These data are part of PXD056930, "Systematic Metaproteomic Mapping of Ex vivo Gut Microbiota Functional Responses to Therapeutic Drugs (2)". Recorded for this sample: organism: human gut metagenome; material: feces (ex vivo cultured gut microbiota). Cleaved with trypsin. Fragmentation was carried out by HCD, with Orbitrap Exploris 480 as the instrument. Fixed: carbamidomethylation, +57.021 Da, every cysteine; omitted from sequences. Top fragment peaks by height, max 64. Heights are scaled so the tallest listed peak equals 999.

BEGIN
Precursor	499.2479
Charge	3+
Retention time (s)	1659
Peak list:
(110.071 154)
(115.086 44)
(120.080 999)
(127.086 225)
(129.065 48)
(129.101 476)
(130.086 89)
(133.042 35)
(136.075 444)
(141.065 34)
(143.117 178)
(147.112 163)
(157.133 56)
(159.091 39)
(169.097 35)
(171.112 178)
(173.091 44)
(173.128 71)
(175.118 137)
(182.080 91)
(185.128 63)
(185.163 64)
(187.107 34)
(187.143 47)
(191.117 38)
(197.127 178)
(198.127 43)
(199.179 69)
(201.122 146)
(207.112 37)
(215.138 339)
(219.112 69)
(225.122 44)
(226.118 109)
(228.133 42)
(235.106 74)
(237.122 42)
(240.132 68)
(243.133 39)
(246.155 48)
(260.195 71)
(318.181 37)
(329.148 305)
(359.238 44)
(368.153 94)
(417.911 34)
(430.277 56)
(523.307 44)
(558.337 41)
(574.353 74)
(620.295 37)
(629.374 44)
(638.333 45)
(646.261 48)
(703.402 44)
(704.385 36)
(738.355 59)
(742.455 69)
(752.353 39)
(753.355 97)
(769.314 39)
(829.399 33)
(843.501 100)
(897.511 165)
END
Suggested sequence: TEHMFFEGEKIK
Chance of being right: 0.99
Alternative assignments: -
Elemental formula: C68H102N16O20S | Monoisotopic mass: 1494.7177 Da | Matched intensity: 32% | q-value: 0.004 | Measured neutral mass: 1494.722 Da
Labelled peaks:
immonium F 120.080
y1-18 129.101
y1 147.112
immonium H 110.071
b3 368.153
y1-17 130.086
y5 574.353
y2 260.195
b5 646.261